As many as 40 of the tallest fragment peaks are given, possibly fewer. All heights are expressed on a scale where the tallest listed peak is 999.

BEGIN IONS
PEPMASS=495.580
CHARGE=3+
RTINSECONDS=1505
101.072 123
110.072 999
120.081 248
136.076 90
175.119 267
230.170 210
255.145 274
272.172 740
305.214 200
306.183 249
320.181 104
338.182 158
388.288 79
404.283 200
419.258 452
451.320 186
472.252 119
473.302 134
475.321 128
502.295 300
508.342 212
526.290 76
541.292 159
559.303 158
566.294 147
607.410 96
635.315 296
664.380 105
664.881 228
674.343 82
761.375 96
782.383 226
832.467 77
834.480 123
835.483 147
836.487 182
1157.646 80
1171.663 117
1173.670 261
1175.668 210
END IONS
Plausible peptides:
* [TMTpro]-NM[Oxidation]HFYAEPR | confident, 99%
Modified residues: a TMTpro tag on the N-terminus and oxidation on M2
Elemental formula: C60[13C]7H98N16[15N]2O18S
Calculated monoisotopic mass: 1483.7203 Da
Intensity explained: 52%
Bonds covered: 7 of 8
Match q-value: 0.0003
Precursor neutral mass: 1483.718 Da
Order not shown by the fragments: A6-E7
Peak labels: 110.072 [H immonium], 272.172 [y2], 419.258 [b1], 502.295 [b2-CH4SO], 635.315 [y5], 255.145 [y2-NH3], 175.119 [y1], 120.081 [F immonium], 782.383 [y6], 305.214 [tag ion], 566.294 [b2], 472.252 [y4], 136.076 [Y immonium]

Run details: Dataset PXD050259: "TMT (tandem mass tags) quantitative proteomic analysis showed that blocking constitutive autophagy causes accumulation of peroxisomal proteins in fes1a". The sample was taken from Arabidopsis thaliana. The sample: material: seedlings; medium: MS solid medium. The proteins had been digested by trypsin. Spectra from Q Exactive HF, fragmentation method HCD.